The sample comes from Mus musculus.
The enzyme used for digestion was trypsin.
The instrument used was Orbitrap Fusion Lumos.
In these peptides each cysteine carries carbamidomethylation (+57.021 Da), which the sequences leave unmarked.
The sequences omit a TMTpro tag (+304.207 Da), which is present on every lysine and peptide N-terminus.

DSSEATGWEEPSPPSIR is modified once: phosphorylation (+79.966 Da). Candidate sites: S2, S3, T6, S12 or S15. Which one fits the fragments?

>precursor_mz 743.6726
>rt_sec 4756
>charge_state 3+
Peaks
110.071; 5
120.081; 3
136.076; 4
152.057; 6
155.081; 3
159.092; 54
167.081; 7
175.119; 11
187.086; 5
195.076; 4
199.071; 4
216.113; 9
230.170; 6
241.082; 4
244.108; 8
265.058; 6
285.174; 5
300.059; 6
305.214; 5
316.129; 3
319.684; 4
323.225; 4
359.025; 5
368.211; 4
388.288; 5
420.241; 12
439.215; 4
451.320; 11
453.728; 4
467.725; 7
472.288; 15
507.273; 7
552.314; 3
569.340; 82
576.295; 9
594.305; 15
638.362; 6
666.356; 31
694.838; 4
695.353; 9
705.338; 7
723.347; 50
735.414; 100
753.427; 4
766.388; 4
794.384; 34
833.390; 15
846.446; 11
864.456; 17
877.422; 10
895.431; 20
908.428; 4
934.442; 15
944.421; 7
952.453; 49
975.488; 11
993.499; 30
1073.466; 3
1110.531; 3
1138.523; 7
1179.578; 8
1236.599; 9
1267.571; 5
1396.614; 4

Modification site S12, peptide DSSEATGWEEPS[Phospho]PPSIR. Agreement with y5^2+ at 285.174, y4 at 472.288 and y5 at 569.340 is found for S12 but not for S15. Putting the modification on S12 matches y7 at 833.390, b6 at 895.431 and b7 at 952.453; putting it on T6 does not. b4 at 723.347, b5 at 794.384 and b7 at 952.453 can be explained by S12 but not by S3.

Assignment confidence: 99%
Fragment matches: 159.092 is imm W; 175.119 is y1; 216.113 is int. GW-CO; 244.108 is int. GW; 265.058 is int. PS[Phospho]; 285.174 is y5^2+; 305.214 is intact tag; 316.129 is int. WE; 319.684 is y6-H3PO4^2+; 368.211 is y7-H3PO4^2+; 420.241 is b1; 472.288 is y4; 507.273 is b2; 552.314 is y5-NH3; 569.340 is y5; 576.295 is b3-H2O; 594.305 is b3; 638.362 is y6-H3PO4; 695.353 is a4; 705.338 is b4-H2O; 723.347 is b4; 735.414 is y7-H3PO4; 766.388 is a5; 794.384 is b5; 833.390 is y7; 864.456 is y8-H3PO4; 877.422 is b6-H2O; 895.431 is b6; 934.442 is b7-H2O; 944.421 is y8-H2O; 952.453 is b7; 993.499 is y9-H3PO4; 1073.466 is y9-H2O; 1110.531 is a8; 1138.523 is b8; 1179.578 is y10-H3PO4; 1236.599 is y11-H3PO4; 1267.571 is b9; 1396.614 is b10